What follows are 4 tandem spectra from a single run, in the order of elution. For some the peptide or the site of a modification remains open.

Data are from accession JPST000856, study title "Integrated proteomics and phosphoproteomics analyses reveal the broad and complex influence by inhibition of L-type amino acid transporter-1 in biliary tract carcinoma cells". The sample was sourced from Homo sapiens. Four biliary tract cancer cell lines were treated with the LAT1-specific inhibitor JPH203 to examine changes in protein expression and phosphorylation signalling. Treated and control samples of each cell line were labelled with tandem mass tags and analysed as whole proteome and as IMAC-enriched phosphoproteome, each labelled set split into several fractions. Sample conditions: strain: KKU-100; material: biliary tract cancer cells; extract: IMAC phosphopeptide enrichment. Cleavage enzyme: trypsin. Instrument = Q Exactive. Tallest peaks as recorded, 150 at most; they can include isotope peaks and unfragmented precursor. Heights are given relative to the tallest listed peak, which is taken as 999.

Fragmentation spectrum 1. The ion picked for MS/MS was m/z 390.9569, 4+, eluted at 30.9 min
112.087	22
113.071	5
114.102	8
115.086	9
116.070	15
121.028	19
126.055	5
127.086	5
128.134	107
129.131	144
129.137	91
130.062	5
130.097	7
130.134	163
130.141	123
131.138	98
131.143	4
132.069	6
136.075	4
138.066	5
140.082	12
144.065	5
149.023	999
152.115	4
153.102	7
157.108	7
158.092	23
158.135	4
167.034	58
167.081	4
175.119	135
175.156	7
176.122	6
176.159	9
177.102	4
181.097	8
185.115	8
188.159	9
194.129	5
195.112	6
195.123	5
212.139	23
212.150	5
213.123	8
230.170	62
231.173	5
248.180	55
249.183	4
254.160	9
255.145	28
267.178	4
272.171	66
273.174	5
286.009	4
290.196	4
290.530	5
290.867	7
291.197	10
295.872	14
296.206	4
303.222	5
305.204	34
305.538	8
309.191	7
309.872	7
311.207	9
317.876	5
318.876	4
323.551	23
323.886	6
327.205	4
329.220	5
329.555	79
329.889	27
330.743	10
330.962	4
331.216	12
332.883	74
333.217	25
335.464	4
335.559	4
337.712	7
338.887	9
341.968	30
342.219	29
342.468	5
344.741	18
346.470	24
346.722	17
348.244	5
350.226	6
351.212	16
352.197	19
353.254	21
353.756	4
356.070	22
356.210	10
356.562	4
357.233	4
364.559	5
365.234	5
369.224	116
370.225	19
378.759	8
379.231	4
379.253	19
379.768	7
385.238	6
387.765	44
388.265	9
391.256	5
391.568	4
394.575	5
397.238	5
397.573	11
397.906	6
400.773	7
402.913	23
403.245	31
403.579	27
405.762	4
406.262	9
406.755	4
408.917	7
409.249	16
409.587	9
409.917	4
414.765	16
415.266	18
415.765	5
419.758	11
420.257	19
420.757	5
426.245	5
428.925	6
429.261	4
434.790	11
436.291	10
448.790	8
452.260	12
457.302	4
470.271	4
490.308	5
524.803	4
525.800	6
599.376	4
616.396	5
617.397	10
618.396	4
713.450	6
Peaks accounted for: y1 +R (175.119), y2 +P (272.171), y3 +P (369.224), y3++ (185.115), b1 +(+229.16)-T (331.216), b2++ +K(+229.16) (344.741), y1-H2O (157.108), y1-NH3 (158.092), y2-H2O (254.160), y2-NH3 (255.145), y3-H2O (351.212), y3-NH3 (352.197), y4-H3PO4 (452.260), b3-H3PO4++ (379.253), b4-H3PO4++ (457.302), a1 (303.222), imm. R-NH3 (112.087), tag ion (230.170), reporter (128.134), reporter (129.131), reporter (129.137), reporter (130.134), reporter (130.141), reporter (131.138), reporter (131.143), y1 13C (176.122), tag ion 13C (231.173), y2 13C (273.174), y3 13C (370.225)
Candidates:
1. (+229.16)-TK(+229.16)S(+79.97)RT(+79.97)PPR | 0.95
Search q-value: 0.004
Precursor neutral mass: 1559.798 Da
Residues whose order the peaks leave open: S3-T5

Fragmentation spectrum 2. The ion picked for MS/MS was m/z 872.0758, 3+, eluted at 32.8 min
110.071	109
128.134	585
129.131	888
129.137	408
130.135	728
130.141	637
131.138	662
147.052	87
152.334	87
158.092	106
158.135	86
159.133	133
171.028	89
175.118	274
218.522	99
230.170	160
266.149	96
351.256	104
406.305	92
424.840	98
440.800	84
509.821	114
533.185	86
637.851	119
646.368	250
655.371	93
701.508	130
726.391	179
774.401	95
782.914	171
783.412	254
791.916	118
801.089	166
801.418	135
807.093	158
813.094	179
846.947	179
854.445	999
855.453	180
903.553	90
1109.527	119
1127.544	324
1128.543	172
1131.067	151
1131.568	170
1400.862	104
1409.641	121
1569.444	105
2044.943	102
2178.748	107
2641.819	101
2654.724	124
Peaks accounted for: y1 +R (175.118), y8 (726.391), y9 +G (783.412), y10 +A (854.445), b3++ +(+229.16)-K(+229.16)RH (440.800), y1-NH3 (158.092), y13-H3PO4 (1109.527), b7-H2O++ (637.851), b8-H3PO4++ (655.371), b10-H3PO4++ (774.401), int. PPA (266.149), imm. H (110.071), tag ion (230.170), reporter (128.134), reporter (129.131), reporter (129.137), reporter (130.135), reporter (130.141), reporter (131.138), y10 13C (855.453)
Candidates:
1. (+229.16)-K(+229.16)RHSS(+79.97)TGDS(+79.97)ADAGPPAAGSAR | 0.25
2. (+229.16)-K(+229.16)RHSST(+79.97)GDS(+79.97)ADAGPPAAGSAR | 0.20
3. (+229.16)-K(+229.16)RHS(+79.97)STGDS(+79.97)ADAGPPAAGSAR | 0.20
4. (+229.16)-K(+229.16)RHS(+79.97)S(+79.97)TGDSADAGPPAAGSAR | 0.10
Precursor neutral mass: 2613.206 Da

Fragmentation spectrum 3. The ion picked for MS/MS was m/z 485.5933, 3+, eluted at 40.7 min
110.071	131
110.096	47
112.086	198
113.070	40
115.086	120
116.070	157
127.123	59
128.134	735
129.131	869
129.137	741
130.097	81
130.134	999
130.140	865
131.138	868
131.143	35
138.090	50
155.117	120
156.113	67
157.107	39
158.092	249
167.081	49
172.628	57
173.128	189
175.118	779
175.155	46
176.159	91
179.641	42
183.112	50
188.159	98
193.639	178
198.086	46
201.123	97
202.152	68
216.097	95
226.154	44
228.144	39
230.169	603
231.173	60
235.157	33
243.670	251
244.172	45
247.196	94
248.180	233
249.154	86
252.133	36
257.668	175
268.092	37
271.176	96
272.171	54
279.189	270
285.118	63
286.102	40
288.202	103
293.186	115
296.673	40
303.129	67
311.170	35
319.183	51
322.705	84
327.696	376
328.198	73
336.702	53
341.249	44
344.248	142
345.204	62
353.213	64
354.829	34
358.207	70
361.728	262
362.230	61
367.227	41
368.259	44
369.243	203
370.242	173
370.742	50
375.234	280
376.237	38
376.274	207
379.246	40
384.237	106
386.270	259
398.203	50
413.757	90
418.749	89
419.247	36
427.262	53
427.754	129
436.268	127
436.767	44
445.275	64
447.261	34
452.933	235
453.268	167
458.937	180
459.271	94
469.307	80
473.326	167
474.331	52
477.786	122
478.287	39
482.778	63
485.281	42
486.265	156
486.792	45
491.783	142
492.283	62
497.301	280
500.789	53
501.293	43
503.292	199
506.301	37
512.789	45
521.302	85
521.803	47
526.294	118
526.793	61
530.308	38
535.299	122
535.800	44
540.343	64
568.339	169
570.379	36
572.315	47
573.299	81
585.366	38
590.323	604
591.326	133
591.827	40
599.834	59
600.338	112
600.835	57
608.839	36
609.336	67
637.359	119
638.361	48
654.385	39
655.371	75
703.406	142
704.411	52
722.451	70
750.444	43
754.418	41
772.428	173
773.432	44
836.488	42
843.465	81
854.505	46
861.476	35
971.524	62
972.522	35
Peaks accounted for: y1 +R (175.118), y2 +I (288.202), y3 +S (375.234), y4 +Q (503.292), y5 +S (590.323), y6 +L (703.406), b1 +(+229.16)-R (386.270), b1++ (193.639), b2++ +Q (257.668), b3 +A (585.366), b3++ (293.186), y1-H2O (157.107), y1-NH3 (158.092), y2-NH3 (271.176), y3-NH3 (358.207), y4-H2O (485.281), y5-H2O (572.315), y5-NH3 (573.299), y7-H3PO4 (772.428), y8-H3PO4 (843.465), y9-H3PO4 (971.524), b2-NH3 (497.301), b2-NH3++ (249.154), b3-NH3 (568.339), b4-H3PO4 (654.385), b4-H3PO4++ (327.696), b5-H3PO4++ (384.237), b6-H3PO4 (854.505), b6-H3PO4++ (427.754), b7-H3PO4++ (491.783), b8-H3PO4++ (535.299), prec-H3PO4+++ (452.933), int. LS-CO (173.128), int. LS-H2O (183.112), int. SQ-H2O (198.086), int. LS (201.123), int. SQ (216.097), int. SQS-H2O (285.118), int. SQS (303.129), imm. R-NH3 (112.086), tag ion (230.169), reporter (127.123), reporter (128.134), reporter (129.131), reporter (129.137), reporter (130.134), reporter (130.140), reporter (131.138), reporter (131.143), tag ion 13C (231.173), b4-H3PO4++ 13C (328.198), y3 13C (376.237), prec-H3PO4+++ 13C (453.268), b7-H3PO4++ 13C (492.283), b8-H3PO4++ 13C (535.800), y5 13C (591.326), y6 13C (704.411), y7-H3PO4 13C (773.432), y9-H3PO4 13C (972.522)
Candidates:
1. (+229.16)-RQAS(+79.97)LSQSIR | 0.99
Precursor neutral mass: 1453.758 Da
Residues whose order the peaks leave open: none

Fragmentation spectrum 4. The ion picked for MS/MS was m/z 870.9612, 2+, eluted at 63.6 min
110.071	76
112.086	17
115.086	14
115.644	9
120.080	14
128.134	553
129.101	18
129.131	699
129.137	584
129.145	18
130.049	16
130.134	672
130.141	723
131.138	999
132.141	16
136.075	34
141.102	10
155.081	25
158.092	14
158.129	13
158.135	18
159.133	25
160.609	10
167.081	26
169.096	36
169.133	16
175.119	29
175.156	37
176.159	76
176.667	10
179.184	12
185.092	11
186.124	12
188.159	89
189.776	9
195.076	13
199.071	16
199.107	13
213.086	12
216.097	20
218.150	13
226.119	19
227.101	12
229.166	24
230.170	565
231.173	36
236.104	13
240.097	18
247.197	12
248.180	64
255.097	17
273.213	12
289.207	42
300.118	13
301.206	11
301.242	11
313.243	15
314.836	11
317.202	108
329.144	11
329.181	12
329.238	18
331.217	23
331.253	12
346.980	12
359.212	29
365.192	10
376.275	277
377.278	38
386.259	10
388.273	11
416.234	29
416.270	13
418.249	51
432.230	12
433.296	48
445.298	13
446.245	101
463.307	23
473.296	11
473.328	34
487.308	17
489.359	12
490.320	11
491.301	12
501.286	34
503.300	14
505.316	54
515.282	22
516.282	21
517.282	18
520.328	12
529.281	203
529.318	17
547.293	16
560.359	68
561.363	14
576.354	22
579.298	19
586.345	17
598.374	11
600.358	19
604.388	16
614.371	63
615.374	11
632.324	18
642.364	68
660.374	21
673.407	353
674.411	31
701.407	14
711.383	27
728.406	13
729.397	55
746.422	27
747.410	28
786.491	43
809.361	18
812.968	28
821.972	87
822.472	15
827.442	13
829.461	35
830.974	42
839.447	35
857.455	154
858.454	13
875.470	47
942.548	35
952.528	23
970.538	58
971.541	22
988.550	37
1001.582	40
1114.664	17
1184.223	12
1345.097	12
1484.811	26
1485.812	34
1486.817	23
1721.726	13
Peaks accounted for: y1 +K(+229.16) (376.275), y2 +E (505.316), y3 +A (576.354), y4 +P (673.407), y5 +L (786.491), y7 +SQ (1001.582), y8 +L (1114.664), b1 +(+229.16)-S (317.202), b2 +E (446.245), y2-H2O (487.308), b3-H3PO4 (529.281), b4-H3PO4 (642.364), b5-H3PO4 (729.397), b5-H2O (809.361), b6-H3PO4 (857.455), b7-H3PO4 (970.538), a1 (289.207), a2 (418.249), prec-H3PO4++ (821.972), int. PA-CO (141.102), int. PA (169.096), int. SQ (216.097), int. LSQ (329.181), tag ion (230.170), reporter (128.134), reporter (129.131), reporter (129.137), reporter (129.145), reporter (130.134), reporter (130.141), reporter (131.138), reporter 13C (132.141), tag ion 13C (231.173), y1 13C (377.278), y4 13C (674.411), prec-H3PO4++ 13C (822.472), b6-H3PO4 13C (858.454), b7-H3PO4 13C (971.541)
Candidates:
1. (+229.16)-SET(+79.97)LSQLPAEK(+229.16) | 0.95
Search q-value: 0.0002
Precursor neutral mass: 1739.908 Da
Residues whose order the peaks leave open: S5-Q6